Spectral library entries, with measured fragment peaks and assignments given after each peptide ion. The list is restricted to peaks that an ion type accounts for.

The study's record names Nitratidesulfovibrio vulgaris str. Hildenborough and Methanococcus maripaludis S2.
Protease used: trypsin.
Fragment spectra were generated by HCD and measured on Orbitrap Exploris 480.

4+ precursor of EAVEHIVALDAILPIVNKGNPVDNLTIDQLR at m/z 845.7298
175.120/152 "y1"
183.150/114 "int(LP-28)"
211.145/130 "int(LP)"
300.157/104 "b3"
416.265/106 "y3"
531.291/106 "y4"
539.286/243 "b10^2"
574.803/239 "b11^2"
644.375/118 "y5"
669.373/72 "y18^3"
669.711/98 "y18^3 M+1"
679.347/80 "b6"
745.424/298 "y6"
778.413/143 "b7"
831.445/92 "b8-18"
849.454/221 "b8"
898.493/113 "y16^2"
962.539/108 "b9"
972.550/122 "y8"
995.039/142 "y18-17^2"
1003.561/999 "y18^2"
1060.107/114 "y19^2"
1077.558/156 "b10"
1087.578/159 "y9"
1148.598/609 "b11"
1261.682/294 "b12"
1283.698/229 "y11"
1374.767/75 "b13"
Reliability: very high